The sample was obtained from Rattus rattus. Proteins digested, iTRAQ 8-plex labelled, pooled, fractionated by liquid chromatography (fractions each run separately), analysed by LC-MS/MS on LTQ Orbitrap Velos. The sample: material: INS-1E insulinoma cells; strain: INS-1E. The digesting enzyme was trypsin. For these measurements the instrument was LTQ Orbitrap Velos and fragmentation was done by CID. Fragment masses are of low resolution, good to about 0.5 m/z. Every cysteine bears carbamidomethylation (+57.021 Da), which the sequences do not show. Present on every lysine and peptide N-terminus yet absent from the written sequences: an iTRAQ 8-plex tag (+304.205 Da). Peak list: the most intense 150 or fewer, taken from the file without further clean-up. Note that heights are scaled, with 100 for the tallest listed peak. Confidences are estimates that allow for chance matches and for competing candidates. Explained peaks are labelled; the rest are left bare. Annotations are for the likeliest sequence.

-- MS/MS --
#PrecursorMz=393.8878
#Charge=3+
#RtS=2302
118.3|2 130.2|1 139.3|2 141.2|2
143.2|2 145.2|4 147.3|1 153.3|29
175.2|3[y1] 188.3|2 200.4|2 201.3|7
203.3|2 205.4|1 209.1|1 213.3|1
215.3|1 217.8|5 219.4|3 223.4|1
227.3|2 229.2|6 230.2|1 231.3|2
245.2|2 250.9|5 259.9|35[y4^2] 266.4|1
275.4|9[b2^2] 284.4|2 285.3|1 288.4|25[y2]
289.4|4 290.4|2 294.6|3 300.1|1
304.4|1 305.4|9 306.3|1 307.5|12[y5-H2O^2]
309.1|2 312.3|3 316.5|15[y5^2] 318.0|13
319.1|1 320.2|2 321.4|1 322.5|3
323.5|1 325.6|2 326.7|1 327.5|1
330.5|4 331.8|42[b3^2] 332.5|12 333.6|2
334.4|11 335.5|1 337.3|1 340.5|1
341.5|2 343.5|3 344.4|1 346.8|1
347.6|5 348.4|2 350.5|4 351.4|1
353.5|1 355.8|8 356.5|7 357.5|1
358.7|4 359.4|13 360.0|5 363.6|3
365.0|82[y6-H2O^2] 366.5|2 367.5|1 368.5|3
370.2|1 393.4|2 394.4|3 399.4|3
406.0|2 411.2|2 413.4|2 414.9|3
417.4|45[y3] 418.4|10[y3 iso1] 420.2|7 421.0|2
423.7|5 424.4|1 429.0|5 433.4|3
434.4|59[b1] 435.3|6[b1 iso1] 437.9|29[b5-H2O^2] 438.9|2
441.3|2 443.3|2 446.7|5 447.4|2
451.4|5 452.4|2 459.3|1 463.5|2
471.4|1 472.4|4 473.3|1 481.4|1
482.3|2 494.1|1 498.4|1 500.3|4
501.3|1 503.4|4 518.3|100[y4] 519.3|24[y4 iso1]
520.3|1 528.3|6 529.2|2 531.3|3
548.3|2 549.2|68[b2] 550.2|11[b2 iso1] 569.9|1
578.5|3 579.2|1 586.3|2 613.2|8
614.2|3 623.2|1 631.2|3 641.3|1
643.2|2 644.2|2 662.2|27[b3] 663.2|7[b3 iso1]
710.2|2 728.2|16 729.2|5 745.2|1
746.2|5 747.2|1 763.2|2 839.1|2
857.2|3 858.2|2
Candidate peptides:
1. EDLTEIR - 0.99
Elemental formula: C43[13C]7H86N13[15N]O18
Theoretical neutral mass: 1178.6450 Da
Precursor mass error: -2.9 ppm
Cleavages seen: 6 of 6
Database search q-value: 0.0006
Residues whose order the peaks leave open: none